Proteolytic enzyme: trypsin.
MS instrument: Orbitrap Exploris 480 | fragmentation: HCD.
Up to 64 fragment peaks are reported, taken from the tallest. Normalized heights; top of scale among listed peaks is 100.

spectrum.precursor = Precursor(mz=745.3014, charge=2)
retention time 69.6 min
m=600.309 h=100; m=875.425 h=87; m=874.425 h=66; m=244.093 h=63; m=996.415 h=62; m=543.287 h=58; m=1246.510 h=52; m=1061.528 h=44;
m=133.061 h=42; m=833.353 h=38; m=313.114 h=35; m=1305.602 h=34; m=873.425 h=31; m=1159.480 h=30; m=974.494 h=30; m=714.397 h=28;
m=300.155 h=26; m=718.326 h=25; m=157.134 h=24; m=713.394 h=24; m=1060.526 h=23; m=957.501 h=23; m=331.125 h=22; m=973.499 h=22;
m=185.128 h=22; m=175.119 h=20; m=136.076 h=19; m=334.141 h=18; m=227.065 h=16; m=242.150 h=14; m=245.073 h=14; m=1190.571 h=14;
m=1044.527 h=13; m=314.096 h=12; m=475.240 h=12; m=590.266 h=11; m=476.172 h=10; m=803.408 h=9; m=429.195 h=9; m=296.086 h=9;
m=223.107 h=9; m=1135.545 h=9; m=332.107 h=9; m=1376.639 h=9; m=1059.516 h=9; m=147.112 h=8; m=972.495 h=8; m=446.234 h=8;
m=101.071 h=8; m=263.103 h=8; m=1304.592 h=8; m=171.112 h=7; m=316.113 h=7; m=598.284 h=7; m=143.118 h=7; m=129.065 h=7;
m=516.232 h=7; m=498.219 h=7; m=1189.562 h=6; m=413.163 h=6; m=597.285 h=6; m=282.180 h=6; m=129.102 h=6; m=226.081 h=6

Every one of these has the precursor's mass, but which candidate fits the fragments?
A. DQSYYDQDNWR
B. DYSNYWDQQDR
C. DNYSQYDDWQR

It's A: DQSYYDQDNWR.

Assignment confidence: 0.99
Labelled peaks:
175.12  y1
475.24  y3
590.27  y4
718.33  y5
833.35  y6
996.42  y7
1159.48  y8
1246.51  y9
244.09  b2
331.13  b3
226.08  b2-H2O
227.07  b2-NH3
313.11  b3-H2O
314.10  b3-NH3
476.17  b4-H2O
101.07  imm(Q)
136.08  imm(Y)
Another precursor seems to contribute: LADESVC(+57.02)IGPPSSR, 2+, precursor 744.36. Ions: b2 185.13, b3 300.16, b4 429.20, y4 446.23, b5 516.23, y5 543.29, y6 600.31, y7 713.39, y8 873.43, y9 972.50